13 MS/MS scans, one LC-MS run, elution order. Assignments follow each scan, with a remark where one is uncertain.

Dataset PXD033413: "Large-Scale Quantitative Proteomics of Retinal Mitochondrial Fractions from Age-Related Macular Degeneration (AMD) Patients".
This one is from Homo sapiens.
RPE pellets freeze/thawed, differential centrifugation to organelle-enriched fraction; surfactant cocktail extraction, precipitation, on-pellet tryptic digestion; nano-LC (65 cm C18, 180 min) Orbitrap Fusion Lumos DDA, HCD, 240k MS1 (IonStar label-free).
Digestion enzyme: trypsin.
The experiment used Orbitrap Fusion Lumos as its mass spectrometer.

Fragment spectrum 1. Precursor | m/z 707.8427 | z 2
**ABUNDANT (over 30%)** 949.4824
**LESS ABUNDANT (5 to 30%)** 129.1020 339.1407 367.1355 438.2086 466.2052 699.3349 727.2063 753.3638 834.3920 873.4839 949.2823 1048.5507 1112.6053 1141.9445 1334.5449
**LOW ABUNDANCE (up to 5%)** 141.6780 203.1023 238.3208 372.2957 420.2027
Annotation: 949.4824 is y8, 438.2086 is a5, 466.2052 is b5, 367.1355 is b4, 339.1407 is a4, 1048.5507 is y9, 699.3349 is precursor-NH3++, 753.3638 is y6
Best candidate: GGDHVPVSHEQPR, probability 0.90
Theoretical neutral mass: 1413.6749 Da; Explained intensity: 74%; Bonds covered: 3 of 12; Protein match: Solute carrier family 38 member 10 (SLC38A10, Q9HBR0); Position in protein: 990-1002; Measured neutral mass: 1413.671 Da

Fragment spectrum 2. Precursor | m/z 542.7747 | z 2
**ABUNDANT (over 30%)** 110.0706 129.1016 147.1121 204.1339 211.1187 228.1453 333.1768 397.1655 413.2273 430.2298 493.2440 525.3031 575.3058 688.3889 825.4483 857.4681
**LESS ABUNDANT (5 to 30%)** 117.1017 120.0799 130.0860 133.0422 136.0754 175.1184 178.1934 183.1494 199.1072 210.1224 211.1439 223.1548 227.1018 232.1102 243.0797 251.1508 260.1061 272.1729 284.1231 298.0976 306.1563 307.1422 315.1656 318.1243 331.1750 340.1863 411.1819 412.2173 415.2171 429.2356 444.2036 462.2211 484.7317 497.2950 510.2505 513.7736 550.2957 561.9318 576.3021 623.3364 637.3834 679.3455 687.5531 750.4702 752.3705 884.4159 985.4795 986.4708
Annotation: 825.4483 is y7, 413.2273 is y7++, 688.3889 is y6, 493.2440 is y8++, 575.3058 is y5, 129.1016 is y1-H2O, 110.0706 is Imm-H, 333.1768 is y3, 397.1655 is b3, 147.1121 is y1, 260.1061 is b2, 985.4795 is y8, 411.1819 is internal C(cam)HL, 298.0976 is internal C(cam)H, 462.2211 is y4, 130.0860 is y1-NH3, 315.1656 is y3-H2O, 251.1508 is internal HL, 510.2505 is b4, 232.1102 is a2, 623.3364 is b5, 484.7317 is y8-NH3++, 752.3705 is b6, 133.0422 is Imm-C(cam), 223.1548 is internal HL-CO
Best candidate: VC(cam)HLLEGEK, probability 0.99
Theoretical neutral mass: 1083.5383 Da; Explained intensity: 49%; Bonds covered: 7 of 8; Protein match: Insulin receptor (INSR, P06213); Position in protein: 338-346; Measured neutral mass: 1083.535 Da

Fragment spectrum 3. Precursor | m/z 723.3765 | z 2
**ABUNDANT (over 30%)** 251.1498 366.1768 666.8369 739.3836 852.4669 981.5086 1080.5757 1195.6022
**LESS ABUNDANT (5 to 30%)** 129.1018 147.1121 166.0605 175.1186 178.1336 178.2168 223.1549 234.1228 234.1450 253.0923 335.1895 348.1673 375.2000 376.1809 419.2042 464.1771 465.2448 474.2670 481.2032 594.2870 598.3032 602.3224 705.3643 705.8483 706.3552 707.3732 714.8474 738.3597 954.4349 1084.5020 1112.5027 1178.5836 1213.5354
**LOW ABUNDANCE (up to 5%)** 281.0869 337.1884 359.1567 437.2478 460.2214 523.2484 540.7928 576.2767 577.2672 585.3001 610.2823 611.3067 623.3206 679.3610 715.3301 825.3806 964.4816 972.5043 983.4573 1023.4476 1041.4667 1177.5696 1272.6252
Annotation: 1195.6022 is y10, 251.1498 is b2, 666.8369 is y11++, 1080.5757 is y9, 366.1768 is b3, 981.5086 is y8, 739.3836 is y6, 852.4669 is y7, 223.1549 is a2, 602.3224 is y5, 253.0923 is internal HD, 175.1186 is y1, 594.2870 is b5, 375.2000 is y3, 707.3732 is b6, 474.2670 is y4, 465.2448 is b4, 481.2032 is internal HDVE, 598.3032 is y10++, 1178.5836 is y10-NH3, 348.1673 is b3-H2O, 540.7928 is y9++, 576.2767 is b5-H2O, 964.4816 is y8-NH3, 585.3001 is y5-NH3, 437.2478 is a4
Best candidate: LHDVELHQVAER, probability 0.99
Theoretical neutral mass: 1444.7423 Da; Explained intensity: 69%; Bonds covered: 10 of 11; Protein match: Guanine nucleotide-binding protein subunit beta-5 (GNB5, O14775); Position in protein: 75-86; Measured neutral mass: 1444.738 Da

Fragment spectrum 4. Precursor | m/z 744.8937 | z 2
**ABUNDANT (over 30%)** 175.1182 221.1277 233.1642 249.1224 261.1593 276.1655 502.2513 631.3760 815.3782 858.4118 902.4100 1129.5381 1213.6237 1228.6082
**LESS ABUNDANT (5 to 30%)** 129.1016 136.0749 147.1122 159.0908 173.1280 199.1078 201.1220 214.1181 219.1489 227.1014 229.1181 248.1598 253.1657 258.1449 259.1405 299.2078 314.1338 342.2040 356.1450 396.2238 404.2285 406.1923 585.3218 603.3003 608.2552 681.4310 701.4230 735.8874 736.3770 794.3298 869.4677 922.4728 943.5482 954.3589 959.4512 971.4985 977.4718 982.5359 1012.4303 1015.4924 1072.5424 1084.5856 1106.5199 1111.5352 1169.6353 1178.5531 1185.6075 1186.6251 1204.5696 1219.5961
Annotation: 276.1655 is y2, 858.4118 is b7, 1213.6237 is b10, 631.3760 is y5, 175.1182 is y1, 1219.5961 is y10, 253.1657 is b2-NH3, 977.4718 is y8, 736.3770 is precursor-NH3++, 1084.5856 is b9, 735.8874 is precursor-H2O++, 959.4512 is y8-H2O, 1106.5199 is y9, 342.2040 is internal DLL, 971.4985 is b8, 259.1405 is y2-NH3
Best candidate: LRLEC(cam)ADLLETR, probability 0.99
Theoretical neutral mass: 1487.7766 Da; Explained intensity: 25%; Bonds covered: 8 of 11; Protein match: Aspartate--tRNA ligase, mitochondrial (DARS2, Q6PI48); Position in protein: 455-466; Measured neutral mass: 1487.773 Da
Likely also present: IFVGGLSPDTPEEK, charge 2, m/z 744.88; its peaks: 147.1122 is y1, 261.1593 is b2, 502.2513 is y4, 603.3003 is y5, 815.3782 is y7, 902.4100 is y8, 1015.4924 is y9, 1129.5381 is y11, 1228.6082 is y12

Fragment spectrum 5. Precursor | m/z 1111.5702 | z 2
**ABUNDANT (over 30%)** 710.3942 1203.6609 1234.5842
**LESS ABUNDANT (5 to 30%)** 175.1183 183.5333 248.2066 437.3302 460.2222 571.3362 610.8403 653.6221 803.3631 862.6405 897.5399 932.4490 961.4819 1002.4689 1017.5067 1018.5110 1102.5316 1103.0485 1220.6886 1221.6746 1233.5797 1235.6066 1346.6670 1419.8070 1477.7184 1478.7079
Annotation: 710.3942 is y12++, 1203.6609 is y10-NH3, 1220.6886 is y10, 1103.0485 is precursor-NH3++, 1478.7079 is b14-NH3, 175.1183 is y1, 610.8403 is y10++, 1477.7184 is b14-H2O, 1002.4689 is b9, 803.3631 is b7, 571.3362 is y4, 1419.8070 is y12, 897.5399 is y7, 460.2222 is b4
Best candidate: VVTC(cam)EVDAQPPELGRPLWR, probability 0.90
Theoretical neutral mass: 2221.1314 Da; Explained intensity: 64%; Bonds covered: 6 of 18; Protein match: Catechol O-methyltransferase domain-containing protein 1 (COMTD1, Q86VU5); Position in protein: 130-148; Measured neutral mass: 2221.126 Da

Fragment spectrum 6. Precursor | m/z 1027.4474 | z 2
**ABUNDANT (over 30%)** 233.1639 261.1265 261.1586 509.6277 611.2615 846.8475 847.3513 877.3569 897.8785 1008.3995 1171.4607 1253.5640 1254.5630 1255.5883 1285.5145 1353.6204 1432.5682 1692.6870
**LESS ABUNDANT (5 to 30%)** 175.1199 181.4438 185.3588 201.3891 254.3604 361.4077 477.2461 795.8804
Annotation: 1692.6870 is y12, 877.3569 is y6, 847.3513 is y12++ isotope, 1008.3995 is y7, 1171.4607 is y8, 1285.5145 is y9, 1432.5682 is y10, 233.1639 is a2, 261.1586 is b2, 846.8475 is y12++, 611.2615 is y4, 175.1199 is y1
Best candidate: IFTPYFNYMHEC(cam)FER, probability 0.99
Theoretical neutral mass: 2052.8862 Da; Explained intensity: 60%; Bonds covered: 9 of 14; Protein match: Sorting nexin-27 (SNX27, Q96L92); Position in protein: 502-516; Measured neutral mass: 2052.880 Da

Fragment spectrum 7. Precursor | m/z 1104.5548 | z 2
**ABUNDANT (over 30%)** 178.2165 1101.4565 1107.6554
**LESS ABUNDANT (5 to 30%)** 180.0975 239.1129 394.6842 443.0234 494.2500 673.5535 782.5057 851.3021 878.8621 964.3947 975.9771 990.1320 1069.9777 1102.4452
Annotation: 1107.6554 is y10, 1101.4565 is b8, 964.3947 is b7, 782.5057 is y7, 851.3021 is b6, 239.1129 is a2
Best candidate: HENC(cam)YFLHPPMPALLQLK, probability 0.60; alternatively something unlisted, probability 0.40
Measured neutral mass: 2207.095 Da

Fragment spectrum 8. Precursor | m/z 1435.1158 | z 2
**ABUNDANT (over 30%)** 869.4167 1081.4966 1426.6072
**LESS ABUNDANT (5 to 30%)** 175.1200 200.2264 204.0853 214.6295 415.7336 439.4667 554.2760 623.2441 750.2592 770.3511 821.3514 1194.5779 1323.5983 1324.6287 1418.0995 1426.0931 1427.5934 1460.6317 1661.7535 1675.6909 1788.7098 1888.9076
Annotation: 1081.4966 is y9, 1426.6072 is precursor-NH3++, 869.4167 is y7, 1194.5779 is y10, 1788.7098 is b15, 554.2760 is y4, 770.3511 is y6, 1426.0931 is precursor-H2O++, 1888.9076 is y16, 1661.7535 is y14, 175.1200 is y1
Best candidate: EMEQSMNMLNSNHELPDVSEFMTR, probability 0.90
Theoretical neutral mass: 2868.2187 Da; Explained intensity: 63%; Bonds covered: 8 of 23; Protein match: Endoplasmic reticulum membrane protein complex subunit 7 (EMC7, Q9NPA0); Position in protein: 193-216; Measured neutral mass: 2868.217 Da

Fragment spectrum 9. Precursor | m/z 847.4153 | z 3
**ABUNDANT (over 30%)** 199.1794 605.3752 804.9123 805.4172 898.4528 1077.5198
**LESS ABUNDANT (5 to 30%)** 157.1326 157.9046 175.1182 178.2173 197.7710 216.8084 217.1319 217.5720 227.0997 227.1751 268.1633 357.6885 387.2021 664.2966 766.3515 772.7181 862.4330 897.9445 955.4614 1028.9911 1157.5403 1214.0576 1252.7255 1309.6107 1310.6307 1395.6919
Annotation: 1077.5198 is y18++, 805.4172 is y13++ isotope, 804.9123 is y13++, 199.1794 is a2, 898.4528 is y15++ isotope, 605.3752 is y5, 897.9445 is y15++, 1028.9911 is y17++, 955.4614 is y16++, 1157.5403 is y19++, 175.1182 is y1, 227.1751 is b2, 387.2021 is b3, 862.4330 is y14++, 766.3515 is b13-H2O++
Best candidate: ILC(cam)PFDADGHYFIDRDGLLFR, probability 0.99
Theoretical neutral mass: 2539.2318 Da; Explained intensity: 71%; Bonds covered: 9 of 20; Protein match: BTB/POZ domain-containing protein KCTD4 (KCTD4, Q8WVF5); Position in protein: 67-87; Measured neutral mass: 2539.224 Da

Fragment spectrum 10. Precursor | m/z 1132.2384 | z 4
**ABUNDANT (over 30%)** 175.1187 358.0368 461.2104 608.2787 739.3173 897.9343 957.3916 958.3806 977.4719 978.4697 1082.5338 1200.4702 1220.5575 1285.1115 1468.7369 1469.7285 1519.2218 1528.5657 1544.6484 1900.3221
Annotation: 461.2104 is y4, 739.3173 is y6, 957.3916 is y8, 608.2787 is y5, 1200.4702 is y10, 1082.5338 is b19++, 1469.7285 is b13 isotope, 977.4719 is b17++, 1468.7369 is b13, 175.1187 is y1
Best candidate: AREGVMEFLLANHPLDC(cam)PIC(cam)DQGGEC(cam)DLQDQSMMFGNDR, probability 0.60; alternatively something unlisted, probability 0.40
Measured neutral mass: 4524.924 Da

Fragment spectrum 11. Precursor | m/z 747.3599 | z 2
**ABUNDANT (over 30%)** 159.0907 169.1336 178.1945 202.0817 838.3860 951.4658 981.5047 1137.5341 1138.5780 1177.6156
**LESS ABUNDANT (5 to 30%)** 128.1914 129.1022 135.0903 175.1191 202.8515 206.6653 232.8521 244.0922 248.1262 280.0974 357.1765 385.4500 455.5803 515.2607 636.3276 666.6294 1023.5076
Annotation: 838.3860 is y6, 951.4658 is y7, 159.0907 is Imm-W, 1137.5341 is y8, 175.1191 is y1, 357.1765 is b3, 636.3276 is y4, 515.2607 is internal QWLS
Best candidate: LDQWLSDWFQR, probability 0.99
Theoretical neutral mass: 1492.7099 Da; Explained intensity: 41%; Bonds covered: 5 of 10; Protein match: 1-phosphatidylinositol 4,5-bisphosphate phosphodiesterase delta-4 (PLCD4, Q9BRC7); Position in protein: 135-145; Measured neutral mass: 1492.705 Da

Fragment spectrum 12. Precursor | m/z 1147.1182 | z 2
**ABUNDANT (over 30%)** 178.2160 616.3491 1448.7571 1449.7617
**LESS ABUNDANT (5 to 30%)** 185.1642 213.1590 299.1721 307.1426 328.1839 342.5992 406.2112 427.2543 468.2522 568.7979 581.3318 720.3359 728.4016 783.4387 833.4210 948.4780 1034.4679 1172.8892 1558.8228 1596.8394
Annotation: 616.3491 is y5, 1449.7617 is y13 isotope, 1448.7571 is y13, 427.2543 is b4, 307.1426 is y2, 213.1590 is b2, 406.2112 is y3, 185.1642 is a2, 783.4387 is y7-NH3, 328.1839 is internal LVD
Best candidate: VLVDVATFPVYTMGAIPIVC(cam)K, probability 0.90
Theoretical neutral mass: 2292.2262 Da; Explained intensity: 62%; Bonds covered: 6 of 20; Protein match: Endonuclease domain-containing 1 protein (ENDOD1, O94919); Position in protein: 433-453; Measured neutral mass: 2292.222 Da

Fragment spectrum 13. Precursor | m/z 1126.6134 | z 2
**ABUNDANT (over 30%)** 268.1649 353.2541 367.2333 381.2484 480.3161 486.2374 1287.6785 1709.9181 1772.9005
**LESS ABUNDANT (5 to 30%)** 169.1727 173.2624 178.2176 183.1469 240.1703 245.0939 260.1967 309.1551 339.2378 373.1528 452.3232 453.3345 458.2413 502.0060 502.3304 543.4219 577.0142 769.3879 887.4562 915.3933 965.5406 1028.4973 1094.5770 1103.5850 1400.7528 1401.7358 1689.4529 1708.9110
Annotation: 1287.6785 is y11, 367.2333 is internal PGIV, 268.1649 is b3, 1772.9005 is y15, 353.2541 is a4, 1709.9181 is y15-CH4SO isotope, 480.3161 is b5, 381.2484 is b4, 486.2374 is internal PM(ox)QI, 1708.9110 is y15-CH4SO, 965.5406 is b9, 373.1528 is internal PM(ox)Q, 452.3232 is a5, 1103.5850 is y9, 245.0939 is internal PM(ox), 1400.7528 is y12, 260.1967 is y2, 183.1469 is a2, 240.1703 is a3, 502.3304 is y4
Best candidate: IPGIVPM(ox)QIPSPEVFEELIK, probability 0.90
Theoretical neutral mass: 2251.2174 Da; Explained intensity: 78%; Bonds covered: 8 of 19; Protein match: Retinol-binding protein 3 (RBP3, P10745); Position in protein: 1011-1030; Measured neutral mass: 2251.212 Da